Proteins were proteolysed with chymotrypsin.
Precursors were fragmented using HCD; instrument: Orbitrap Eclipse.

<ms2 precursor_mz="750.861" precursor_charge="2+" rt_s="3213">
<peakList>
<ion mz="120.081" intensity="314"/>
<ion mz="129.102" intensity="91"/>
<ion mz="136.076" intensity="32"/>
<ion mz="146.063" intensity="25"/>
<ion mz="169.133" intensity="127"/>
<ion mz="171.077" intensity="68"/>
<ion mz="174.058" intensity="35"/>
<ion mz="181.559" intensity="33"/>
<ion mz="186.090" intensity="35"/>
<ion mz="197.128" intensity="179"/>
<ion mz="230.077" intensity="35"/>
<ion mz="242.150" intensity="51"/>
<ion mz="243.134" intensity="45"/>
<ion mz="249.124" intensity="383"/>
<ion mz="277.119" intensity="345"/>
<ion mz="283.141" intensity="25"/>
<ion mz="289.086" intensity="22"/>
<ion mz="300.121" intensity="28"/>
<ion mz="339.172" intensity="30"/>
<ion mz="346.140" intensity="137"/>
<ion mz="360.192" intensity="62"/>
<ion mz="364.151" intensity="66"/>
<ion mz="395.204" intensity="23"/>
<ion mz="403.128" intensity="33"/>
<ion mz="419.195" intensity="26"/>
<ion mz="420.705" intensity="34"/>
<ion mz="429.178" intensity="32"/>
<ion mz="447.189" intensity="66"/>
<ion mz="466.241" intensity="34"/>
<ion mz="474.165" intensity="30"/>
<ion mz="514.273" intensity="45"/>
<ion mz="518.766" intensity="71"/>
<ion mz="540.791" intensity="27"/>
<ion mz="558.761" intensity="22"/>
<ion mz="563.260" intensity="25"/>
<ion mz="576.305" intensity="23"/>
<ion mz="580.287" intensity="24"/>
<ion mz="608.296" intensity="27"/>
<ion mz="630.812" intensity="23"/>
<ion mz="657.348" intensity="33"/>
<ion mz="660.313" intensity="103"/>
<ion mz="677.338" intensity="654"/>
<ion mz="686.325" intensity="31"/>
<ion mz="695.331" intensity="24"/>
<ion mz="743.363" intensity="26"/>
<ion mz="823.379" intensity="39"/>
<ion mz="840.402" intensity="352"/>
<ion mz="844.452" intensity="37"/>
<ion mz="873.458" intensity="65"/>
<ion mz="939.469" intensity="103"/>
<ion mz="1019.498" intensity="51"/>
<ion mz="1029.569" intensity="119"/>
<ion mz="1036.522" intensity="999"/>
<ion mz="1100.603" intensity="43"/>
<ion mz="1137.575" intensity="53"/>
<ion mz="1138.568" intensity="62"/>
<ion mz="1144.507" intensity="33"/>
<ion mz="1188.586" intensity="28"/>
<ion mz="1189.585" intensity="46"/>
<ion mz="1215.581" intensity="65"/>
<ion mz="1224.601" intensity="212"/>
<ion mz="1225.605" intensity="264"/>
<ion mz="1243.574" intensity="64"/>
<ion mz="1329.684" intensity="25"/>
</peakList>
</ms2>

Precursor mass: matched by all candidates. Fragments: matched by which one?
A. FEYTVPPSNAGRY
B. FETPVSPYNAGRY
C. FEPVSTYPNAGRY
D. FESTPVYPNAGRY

Answer: D, FESTPVYPNAGRY. The b and y ions that match come to 7 for A, 9 for B, 10 for C and 14 for D.

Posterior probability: 99%
Annotation: [(395.204, "y3 +GRY"), (466.241, "y4 +A"), (580.287, "y5 +N"), (677.338, "y6 +P"), (339.172, "y6++"), (840.402, "y7 +Y"), (420.705, "y7++"), (939.469, "y8 +V"), (1036.522, "y9 +P"), (518.766, "y9++"), (1137.575, "y10 +T"), (1224.601, "y11 +S"), (277.119, "b2 +FE"), (364.151, "b3 +S"), (563.260, "y5-NH3"), (823.379, "y7-NH3"), (1019.498, "y9-NH3"), (346.140, "b3-H2O"), (447.189, "b4-H2O"), (249.124, "a2"), (169.133, "int. PV-CO"), (197.128, "int. PV"), (283.141, "int. PNA"), (360.192, "int. PVY"), (120.081, "imm(F)"), (136.076, "imm(Y)"), (1225.605, "y11 iso1")]